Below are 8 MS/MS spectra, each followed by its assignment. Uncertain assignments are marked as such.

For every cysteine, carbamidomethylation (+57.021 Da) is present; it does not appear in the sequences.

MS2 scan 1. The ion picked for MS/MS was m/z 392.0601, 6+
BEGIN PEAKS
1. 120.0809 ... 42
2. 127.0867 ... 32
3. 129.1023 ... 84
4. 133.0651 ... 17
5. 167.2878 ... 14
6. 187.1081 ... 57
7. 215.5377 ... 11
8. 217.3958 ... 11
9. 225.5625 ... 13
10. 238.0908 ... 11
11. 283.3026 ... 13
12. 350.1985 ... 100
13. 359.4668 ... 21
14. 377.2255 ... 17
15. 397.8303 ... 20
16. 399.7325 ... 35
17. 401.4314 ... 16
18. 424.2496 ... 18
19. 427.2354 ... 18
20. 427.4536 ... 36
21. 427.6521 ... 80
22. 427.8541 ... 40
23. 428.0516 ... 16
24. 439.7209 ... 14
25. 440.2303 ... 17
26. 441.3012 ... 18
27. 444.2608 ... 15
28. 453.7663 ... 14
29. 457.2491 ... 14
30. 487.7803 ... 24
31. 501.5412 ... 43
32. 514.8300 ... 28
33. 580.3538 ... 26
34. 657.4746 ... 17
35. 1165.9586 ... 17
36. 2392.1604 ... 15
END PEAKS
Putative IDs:
* DVLARRSDFKMEEIKRLKL (fairly high)
Precursor error: -1.5 ppm | Species: Trichoplusia ni
Annotation:
y5: 657.4746
y8^2: 514.8300
y9^2: 580.3538
b7^2: 399.7325
b8^2: 457.2491
y7-H2O^2: 441.3012
a2: 187.1081
immonium F: 120.0809

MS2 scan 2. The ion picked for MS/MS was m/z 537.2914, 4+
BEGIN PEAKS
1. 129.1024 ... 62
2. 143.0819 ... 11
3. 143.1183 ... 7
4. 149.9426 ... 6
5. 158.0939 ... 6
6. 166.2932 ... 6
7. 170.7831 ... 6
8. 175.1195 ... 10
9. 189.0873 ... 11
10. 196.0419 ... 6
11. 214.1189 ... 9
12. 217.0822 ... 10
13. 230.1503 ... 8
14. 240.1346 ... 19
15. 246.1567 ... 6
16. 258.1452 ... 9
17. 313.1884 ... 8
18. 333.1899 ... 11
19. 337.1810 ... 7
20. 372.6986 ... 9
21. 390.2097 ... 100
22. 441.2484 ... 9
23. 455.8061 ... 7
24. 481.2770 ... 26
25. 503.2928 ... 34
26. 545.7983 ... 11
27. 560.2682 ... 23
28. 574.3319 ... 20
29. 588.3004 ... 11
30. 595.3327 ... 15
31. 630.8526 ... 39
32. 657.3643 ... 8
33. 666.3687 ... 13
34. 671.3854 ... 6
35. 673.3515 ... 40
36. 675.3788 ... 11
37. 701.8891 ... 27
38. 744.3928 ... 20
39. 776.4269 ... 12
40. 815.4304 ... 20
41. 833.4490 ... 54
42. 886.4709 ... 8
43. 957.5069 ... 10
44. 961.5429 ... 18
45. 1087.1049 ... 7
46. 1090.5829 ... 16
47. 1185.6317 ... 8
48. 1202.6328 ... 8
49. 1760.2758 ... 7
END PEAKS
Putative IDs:
* DTTKNIAAAAVEKGTTAIGSAR (high)
Precursor error: -1.1 ppm | Species: Trichoplusia ni
Annotation:
y1: 175.1195
y2: 246.1567
y3: 333.1899
y4: 390.2097
y5: 503.2928
y6: 574.3319
y7: 675.3788
y8: 776.4269
y9: 833.4490
y10: 961.5429
y10^2: 481.2770
y11: 1090.5829
y11^2: 545.7983
y12^2: 595.3327
y13^2: 630.8526
y14^2: 666.3687
y15^2: 701.8891
b2: 217.0822
b5: 560.2682
b6: 673.3515
b6^2: 337.1810
b7: 744.3928
b7^2: 372.6986
b8: 815.4304
b9: 886.4709
b10: 957.5069
b13^2: 657.3643
y1-NH3: 158.0939
a2: 189.0873
int AA: 143.0819
int AAA: 214.1189
int TK: 230.1503
int EK-H2O: 240.1346
int EK: 258.1452
int AAAV: 313.1884

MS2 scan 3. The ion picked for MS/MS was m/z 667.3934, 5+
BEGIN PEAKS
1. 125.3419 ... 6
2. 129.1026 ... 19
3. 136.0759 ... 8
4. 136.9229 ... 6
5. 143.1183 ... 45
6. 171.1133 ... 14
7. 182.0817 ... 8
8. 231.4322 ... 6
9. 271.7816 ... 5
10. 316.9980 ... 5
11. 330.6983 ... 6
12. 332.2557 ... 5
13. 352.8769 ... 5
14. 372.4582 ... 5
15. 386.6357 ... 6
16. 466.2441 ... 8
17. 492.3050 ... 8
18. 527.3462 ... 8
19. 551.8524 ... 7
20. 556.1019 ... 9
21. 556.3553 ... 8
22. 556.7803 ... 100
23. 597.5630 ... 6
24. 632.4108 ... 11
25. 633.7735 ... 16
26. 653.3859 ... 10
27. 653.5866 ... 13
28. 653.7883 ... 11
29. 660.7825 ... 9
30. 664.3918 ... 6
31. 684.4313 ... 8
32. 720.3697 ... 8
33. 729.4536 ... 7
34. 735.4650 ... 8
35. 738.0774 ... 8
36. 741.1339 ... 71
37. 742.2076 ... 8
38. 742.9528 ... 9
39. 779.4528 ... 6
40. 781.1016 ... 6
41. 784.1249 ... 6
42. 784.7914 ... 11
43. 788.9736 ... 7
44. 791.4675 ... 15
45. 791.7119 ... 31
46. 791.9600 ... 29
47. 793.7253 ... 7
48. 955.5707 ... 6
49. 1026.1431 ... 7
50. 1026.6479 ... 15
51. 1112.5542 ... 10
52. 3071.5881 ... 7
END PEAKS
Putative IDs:
* AVGKNKGLSKGGKKGVKKKIVDPFTRKDWY (low)
Annotation:
y1: 182.0817
y8: 1112.5542
y8^2: 556.7803
y11^2: 720.3697
y20^3: 784.1249
b2: 171.1133
b10^2: 492.3050
b22^3: 741.1339
a2: 143.1183
immonium Y: 136.0759

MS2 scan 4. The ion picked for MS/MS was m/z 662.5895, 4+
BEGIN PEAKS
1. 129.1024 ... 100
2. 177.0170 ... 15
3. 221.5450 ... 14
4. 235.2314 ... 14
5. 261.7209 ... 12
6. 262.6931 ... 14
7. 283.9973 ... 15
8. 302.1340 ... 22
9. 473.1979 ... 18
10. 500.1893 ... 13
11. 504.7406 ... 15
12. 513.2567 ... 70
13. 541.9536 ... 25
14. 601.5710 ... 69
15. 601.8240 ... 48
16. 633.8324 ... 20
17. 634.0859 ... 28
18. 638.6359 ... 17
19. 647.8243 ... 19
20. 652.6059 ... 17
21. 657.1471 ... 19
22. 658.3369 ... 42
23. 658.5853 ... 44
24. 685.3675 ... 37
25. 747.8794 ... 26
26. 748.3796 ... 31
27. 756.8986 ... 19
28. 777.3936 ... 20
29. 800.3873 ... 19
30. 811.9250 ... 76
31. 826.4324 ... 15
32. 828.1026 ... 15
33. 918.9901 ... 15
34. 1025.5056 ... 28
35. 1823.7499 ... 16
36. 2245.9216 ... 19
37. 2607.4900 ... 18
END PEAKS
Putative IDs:
* DEWRPAERQTPKKPQDNLRPEG (low)
Annotation:
y3: 302.1340
y6: 685.3675
y7: 800.3873
y9: 1025.5056
y9^2: 513.2567
y20^4: 601.5710
y21^4: 633.8324
b12^2: 747.8794
b13^2: 811.9250
y9-NH3^2: 504.7406
parent-NH3^4: 658.3369
y20^4 isotope: 601.8240
y21^4 isotope: 634.0859
parent-NH3^4 isotope: 658.5853
b12^2 isotope: 748.3796

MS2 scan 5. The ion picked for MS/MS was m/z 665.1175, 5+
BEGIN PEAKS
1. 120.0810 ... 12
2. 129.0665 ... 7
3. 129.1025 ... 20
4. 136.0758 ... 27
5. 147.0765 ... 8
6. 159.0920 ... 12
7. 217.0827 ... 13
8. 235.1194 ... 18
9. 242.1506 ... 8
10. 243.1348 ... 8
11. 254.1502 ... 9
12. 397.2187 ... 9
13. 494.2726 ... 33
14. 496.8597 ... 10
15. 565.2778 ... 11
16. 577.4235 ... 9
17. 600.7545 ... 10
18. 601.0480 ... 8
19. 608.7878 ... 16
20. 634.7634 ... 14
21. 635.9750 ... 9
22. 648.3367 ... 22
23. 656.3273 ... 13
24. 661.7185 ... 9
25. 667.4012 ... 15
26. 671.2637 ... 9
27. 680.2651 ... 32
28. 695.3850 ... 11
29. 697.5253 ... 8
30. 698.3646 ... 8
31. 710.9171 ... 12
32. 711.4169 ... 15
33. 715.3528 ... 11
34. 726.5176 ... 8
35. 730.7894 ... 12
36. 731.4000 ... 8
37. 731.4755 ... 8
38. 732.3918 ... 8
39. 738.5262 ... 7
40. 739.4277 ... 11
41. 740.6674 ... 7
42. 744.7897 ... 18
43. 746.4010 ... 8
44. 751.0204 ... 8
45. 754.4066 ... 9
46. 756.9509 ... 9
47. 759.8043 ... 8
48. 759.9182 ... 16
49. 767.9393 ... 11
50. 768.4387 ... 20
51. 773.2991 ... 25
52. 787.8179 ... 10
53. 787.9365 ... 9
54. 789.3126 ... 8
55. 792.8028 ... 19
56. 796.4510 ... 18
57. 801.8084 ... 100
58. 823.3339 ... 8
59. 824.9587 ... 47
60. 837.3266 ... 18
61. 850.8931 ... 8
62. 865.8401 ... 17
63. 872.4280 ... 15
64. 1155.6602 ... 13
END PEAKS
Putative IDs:
* SEETERHGEGSCEGGAGGGGSSVARVLLTPHQL (fairly high)
Precursor error: +2.1 ppm | Species: Trichoplusia ni
Annotation:
y3: 397.2187
y4: 494.2726
y12^2: 667.4012
y13^2: 710.9171
y14^2: 739.4277
y15^2: 767.9393
y16^2: 796.4510
y17^2: 824.9587
b2: 217.0827
b12^2: 680.2651
b13^2: 744.7897
b13^3: 496.8597
b14^2: 773.2991
b15^2: 801.8084
b16^2: 837.3266
b17^2: 865.8401
y2-H2O: 242.1506
y2-NH3: 243.1348
y16-NH3^2: 787.9365
b12-H2O^2: 671.2637
b15-H2O^2: 792.8028
int GA: 129.0665
int PH: 235.1194
y13^2 isotope: 711.4169

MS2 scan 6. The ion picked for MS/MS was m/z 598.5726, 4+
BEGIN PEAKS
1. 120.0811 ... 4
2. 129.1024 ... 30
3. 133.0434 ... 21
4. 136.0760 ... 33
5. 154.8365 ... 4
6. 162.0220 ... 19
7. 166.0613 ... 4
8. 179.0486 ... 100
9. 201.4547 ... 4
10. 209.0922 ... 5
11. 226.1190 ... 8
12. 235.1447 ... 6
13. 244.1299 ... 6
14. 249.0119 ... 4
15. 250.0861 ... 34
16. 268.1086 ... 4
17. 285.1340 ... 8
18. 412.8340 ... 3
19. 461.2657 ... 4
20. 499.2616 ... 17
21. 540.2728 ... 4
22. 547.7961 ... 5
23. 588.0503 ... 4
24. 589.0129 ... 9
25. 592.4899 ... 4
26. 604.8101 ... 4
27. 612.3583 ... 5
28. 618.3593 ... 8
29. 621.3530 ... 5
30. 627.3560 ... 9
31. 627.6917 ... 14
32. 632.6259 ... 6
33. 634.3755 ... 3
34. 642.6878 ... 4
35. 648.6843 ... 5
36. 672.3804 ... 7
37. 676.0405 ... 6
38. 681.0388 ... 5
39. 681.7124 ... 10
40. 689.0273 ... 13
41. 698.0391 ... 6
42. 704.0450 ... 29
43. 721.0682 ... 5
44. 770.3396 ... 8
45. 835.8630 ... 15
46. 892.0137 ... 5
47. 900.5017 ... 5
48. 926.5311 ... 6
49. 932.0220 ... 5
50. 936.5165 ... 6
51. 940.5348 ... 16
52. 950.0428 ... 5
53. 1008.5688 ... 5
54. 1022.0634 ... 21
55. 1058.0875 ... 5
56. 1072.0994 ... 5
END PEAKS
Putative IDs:
* DKSLLKKHIRKGDCTVYVAC (fairly high)
Precursor error: +2.1 ppm | Species: Trichoplusia ni
Annotation:
y1: 179.0486
y2: 250.0861
b2: 244.1299
b16^2: 940.5348
b16^3: 627.3560
b17^2: 1022.0634
b17^3: 681.7124
b2-H2O: 226.1190
b16-NH3^2: 932.0220
immonium C(cam): 133.0434
immonium Y: 136.0760
b16^3 isotope: 627.6917

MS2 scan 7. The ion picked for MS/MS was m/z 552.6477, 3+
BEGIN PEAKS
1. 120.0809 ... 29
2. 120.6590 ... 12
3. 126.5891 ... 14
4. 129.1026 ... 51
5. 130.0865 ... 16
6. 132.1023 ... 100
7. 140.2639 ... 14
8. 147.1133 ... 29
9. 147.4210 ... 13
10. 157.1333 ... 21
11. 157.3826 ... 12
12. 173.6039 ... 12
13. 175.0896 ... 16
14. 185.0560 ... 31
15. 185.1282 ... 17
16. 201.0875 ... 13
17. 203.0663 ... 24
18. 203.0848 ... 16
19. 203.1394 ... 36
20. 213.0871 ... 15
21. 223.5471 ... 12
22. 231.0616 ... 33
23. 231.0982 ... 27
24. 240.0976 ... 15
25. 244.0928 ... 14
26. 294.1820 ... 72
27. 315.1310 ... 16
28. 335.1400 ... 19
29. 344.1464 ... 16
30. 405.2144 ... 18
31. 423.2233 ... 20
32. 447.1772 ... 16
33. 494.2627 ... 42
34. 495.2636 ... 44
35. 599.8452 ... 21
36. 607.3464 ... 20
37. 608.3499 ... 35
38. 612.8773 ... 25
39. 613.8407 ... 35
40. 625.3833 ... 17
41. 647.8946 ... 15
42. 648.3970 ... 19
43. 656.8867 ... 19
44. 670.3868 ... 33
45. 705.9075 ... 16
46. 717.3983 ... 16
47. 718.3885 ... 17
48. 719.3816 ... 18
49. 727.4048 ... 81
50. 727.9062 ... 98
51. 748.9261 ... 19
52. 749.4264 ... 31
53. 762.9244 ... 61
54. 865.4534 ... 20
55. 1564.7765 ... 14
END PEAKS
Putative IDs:
* DDLEEKKRVLLNAL (fairly high)
Precursor error: -2.5 ppm | Species: Trichoplusia ni
Annotation:
y1: 132.1023
y2: 203.1394
b2: 231.0616
b3: 344.1464
b10^2: 613.8407
b11^2: 670.3868
b12^2: 727.4048
b13^2: 762.9244
y2-H2O: 185.1282
y11-H2O^2: 647.8946
a2: 203.0663
y11-H2O^2 isotope: 648.3970
b12^2 isotope: 727.9062

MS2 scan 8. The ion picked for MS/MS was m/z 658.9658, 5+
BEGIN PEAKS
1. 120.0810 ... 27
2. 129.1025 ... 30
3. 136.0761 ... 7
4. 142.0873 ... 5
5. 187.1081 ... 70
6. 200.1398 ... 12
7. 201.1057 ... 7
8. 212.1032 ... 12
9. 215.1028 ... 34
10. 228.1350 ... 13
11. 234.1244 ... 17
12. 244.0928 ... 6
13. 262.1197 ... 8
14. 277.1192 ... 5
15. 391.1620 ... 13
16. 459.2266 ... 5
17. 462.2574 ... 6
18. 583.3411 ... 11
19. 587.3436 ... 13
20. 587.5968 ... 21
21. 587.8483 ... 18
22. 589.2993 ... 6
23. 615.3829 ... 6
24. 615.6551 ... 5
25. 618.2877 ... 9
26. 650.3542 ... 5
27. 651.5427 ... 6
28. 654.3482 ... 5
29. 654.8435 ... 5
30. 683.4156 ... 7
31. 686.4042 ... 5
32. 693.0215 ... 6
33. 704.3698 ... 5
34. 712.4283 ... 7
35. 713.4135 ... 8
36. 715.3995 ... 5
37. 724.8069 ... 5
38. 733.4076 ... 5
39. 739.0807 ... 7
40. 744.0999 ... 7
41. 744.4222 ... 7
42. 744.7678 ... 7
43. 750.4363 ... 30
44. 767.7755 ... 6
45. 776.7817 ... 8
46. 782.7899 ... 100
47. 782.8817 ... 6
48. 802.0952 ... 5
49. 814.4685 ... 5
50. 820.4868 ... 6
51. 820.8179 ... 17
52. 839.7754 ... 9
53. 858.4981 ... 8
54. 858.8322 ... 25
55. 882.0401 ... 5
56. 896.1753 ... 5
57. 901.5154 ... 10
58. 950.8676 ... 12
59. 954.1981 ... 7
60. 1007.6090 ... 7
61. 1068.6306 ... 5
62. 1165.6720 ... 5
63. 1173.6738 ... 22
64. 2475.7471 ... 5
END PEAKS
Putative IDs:
* DVINFENLPNSTGKYKQISALLRKVKSEV (fairly high)
Precursor error: -3.3 ppm | Species: Trichoplusia ni
Annotation:
y4: 462.2574
y11^2: 615.3829
y18^3: 683.4156
y19^3: 712.4283
y20^3: 750.4363
y21^2: 1173.6738
y21^3: 782.7899
y22^3: 820.4868
y23^3: 858.4981
y24^3: 901.5154
b2: 215.1028
b5: 589.2993
a2: 187.1081
int IN-CO: 200.1398
int PN: 212.1032
int IN: 228.1350
int NF-CO: 234.1244
int EN: 244.0928
int NF: 262.1197
int FE: 277.1192
int NFE: 391.1620
immonium F: 120.0810
immonium Y: 136.0761
y22^3 isotope: 820.8179

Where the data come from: Sample species: Trichoplusia ni. Sample conditions: strain: High Five cells; material: purified recombinant human UBR4/KCMF1/CALM1 complex with copurified insect proteins; extract: HisTrap affinity and size-exclusion purification. Cleaved with Asp-N. Mass spectrometer Orbitrap Exploris 480, fragmentation HCD.